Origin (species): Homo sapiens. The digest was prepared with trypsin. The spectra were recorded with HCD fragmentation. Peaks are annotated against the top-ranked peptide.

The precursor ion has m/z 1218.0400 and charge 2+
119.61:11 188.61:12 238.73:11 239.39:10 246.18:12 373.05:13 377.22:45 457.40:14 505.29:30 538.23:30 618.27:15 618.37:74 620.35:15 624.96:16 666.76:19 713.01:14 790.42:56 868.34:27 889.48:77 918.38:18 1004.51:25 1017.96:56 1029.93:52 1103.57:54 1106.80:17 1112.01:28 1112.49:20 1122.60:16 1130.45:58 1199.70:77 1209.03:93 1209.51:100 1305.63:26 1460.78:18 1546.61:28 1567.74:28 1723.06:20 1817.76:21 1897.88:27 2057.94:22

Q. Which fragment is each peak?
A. 246.18 = y2 +VK, 377.22 = y3 +M, 505.29 = y4 +Q, 618.37 = y5 +L, 790.42 = y7 +GD, 889.48 = y8 +V, 1004.51 = y9 +D, 1103.57 = y10 +V, 1305.63 = y12 +SD, 1567.74 = y14 +FD, 1897.88 = y17 +SNE, 1017.96 = y18++ +H, 1112.01 = y20++ +ST, 538.23 = b5, 868.34 = b8 +SNE, 1130.45 = b10 +FD, 666.76 = b12++ +SD, 1546.61 = b14 +VD, 1817.76 = b17 +VGD, 1029.93 = b19++ +LQ, 1209.03 = p-H2O++, 1209.51 = p-NH3++

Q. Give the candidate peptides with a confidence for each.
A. {"PDSTHSNEFDSDVDVGDLQMVK": 0.99}

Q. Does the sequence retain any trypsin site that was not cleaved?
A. The peptide contains none.

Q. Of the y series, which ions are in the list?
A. y2, y3, y4, y5, y7, y8, y9, y10, y12, y14, y17, y18 and y20.

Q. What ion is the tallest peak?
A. Peak m/z 1209.51 -> p-NH3++: the whole peptide after loss of ammonia.

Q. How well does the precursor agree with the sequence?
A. That is an error of +2.5 ppm, since the calculated m/z is 1218.0370.